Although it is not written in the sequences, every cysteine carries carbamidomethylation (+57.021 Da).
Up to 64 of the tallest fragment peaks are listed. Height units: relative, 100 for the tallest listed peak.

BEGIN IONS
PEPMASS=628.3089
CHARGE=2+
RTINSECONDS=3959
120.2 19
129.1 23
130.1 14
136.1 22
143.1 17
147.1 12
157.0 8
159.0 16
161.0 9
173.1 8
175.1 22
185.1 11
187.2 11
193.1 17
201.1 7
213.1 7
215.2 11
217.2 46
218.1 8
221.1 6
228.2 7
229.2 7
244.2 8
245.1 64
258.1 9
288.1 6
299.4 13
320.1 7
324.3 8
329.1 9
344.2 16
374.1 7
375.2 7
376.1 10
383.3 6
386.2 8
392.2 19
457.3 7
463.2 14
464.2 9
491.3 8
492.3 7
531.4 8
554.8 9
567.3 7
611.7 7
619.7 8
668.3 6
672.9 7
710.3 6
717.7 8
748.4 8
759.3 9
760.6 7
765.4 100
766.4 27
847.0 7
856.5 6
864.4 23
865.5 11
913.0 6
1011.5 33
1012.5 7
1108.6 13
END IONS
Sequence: FPFVPSNYER (0.99)
Mods: none
Matched intensity: 51%
Protein's organism: Mycolicibacterium smegmatis
Neutral mass: 1254.603 Da
Residues whose order the peaks leave open: S6-E9
What each peak is: 136.1 immonium Y | 175.1 y1 | 217.2 a2 | 228.2 b2-NH3 | 245.1 b2 | 383.3 y6(2+) | 392.2 b3 | 463.2 a4 | 491.3 b4 | 554.8 y9(2+) | 668.3 y5 | 748.4 y6-NH3 | 765.4 y6 | 766.4 y6+i | 864.4 y7 | 865.5 y7+i | 1011.5 y8 | 1012.5 y8+i | 1108.6 y9

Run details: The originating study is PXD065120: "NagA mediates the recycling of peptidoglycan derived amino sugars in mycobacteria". Species: Mycolicibacterium smegmatis. enzyme=trypsin. Spectrometer: Orbitrap Fusion. Low-resolution MS/MS; allow 0.5 m/z on fragment masses.